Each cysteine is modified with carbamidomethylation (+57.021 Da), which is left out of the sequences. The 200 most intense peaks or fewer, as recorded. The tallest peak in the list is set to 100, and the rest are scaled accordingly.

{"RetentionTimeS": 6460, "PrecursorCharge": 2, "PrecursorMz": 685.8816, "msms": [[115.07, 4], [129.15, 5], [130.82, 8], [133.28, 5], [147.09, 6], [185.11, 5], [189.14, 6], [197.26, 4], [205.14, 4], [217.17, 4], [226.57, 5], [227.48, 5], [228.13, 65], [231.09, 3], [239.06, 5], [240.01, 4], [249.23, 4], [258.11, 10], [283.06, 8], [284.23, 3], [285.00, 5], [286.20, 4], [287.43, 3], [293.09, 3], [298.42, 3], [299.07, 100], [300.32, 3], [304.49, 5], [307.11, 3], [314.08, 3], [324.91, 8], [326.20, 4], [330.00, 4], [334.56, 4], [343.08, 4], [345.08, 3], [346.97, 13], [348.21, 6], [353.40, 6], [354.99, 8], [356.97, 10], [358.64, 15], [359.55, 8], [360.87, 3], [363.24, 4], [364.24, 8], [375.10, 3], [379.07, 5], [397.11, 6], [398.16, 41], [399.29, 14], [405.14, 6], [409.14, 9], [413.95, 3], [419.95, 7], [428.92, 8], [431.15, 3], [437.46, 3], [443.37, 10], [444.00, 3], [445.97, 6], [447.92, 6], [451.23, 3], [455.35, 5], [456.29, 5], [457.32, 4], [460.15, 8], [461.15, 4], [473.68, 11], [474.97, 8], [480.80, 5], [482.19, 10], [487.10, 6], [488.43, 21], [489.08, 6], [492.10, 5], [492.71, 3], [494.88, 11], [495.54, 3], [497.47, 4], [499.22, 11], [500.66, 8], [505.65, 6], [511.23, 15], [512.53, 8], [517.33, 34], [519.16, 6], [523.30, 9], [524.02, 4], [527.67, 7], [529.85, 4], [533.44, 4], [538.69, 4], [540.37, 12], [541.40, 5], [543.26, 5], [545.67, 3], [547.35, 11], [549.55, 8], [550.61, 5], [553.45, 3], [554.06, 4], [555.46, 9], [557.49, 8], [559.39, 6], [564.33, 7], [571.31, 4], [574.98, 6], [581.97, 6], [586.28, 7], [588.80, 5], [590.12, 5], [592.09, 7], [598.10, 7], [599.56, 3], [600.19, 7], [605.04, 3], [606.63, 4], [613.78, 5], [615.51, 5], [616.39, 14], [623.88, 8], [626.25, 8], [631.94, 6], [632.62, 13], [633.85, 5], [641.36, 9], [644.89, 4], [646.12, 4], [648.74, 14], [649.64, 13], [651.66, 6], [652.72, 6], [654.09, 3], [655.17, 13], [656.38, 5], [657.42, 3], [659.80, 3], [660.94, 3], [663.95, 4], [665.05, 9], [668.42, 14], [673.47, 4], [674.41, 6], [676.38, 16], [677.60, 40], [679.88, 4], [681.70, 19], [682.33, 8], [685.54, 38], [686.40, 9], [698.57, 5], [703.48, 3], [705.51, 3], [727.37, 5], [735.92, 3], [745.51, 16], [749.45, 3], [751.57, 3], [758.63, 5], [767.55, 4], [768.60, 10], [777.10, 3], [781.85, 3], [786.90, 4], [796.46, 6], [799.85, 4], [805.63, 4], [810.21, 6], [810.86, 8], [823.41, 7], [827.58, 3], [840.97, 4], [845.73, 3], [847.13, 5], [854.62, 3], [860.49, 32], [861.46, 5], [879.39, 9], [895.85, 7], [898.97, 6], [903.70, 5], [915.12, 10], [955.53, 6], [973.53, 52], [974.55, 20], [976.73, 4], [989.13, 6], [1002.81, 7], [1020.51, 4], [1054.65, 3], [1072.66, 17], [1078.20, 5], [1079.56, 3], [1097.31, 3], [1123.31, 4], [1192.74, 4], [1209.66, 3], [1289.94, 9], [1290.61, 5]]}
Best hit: [Carbamyl]-ALAVLDEVGLAEK
Confidence: very likely
Theoretical neutral mass: 1369.7453 Da
Precursor mass error: +2.4 ppm
Matched intensity: 30%
Bond coverage: 11 of 12
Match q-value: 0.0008
Order taken from the database: A11-E12
Ions assigned: 147.09 y1 +K, 346.97 y3 +AE, 460.15 y4 +L, 517.33 y5 +G, 616.39 y6 +V, 745.51 y7 +E, 860.49 y8 +D, 973.53 y9 +L, 1072.66 y10 +V, 115.07 b1 +[Carbamyl]-A, 228.13 b2 +L, 299.07 b3 +A, 398.16 b4 +V, 511.23 b5 +L, 626.25 b6 +D, 258.11 y2-H2O, 499.22 y5-H2O, 399.29 b4 isotope, 861.46 y8 isotope, 974.55 y9 isotope

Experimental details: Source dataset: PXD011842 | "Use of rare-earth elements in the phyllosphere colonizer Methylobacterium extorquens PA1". Sample organism: Methylorubrum extorquens PA1. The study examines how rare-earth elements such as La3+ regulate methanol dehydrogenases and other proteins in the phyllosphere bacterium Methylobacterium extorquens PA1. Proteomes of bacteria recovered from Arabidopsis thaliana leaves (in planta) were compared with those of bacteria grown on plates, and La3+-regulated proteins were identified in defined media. The protease used was trypsin. Acquisition details: instrument Orbitrap Fusion, fragmentation HCD. Low-resolution MS/MS; allow 0.5 m/z on fragment masses.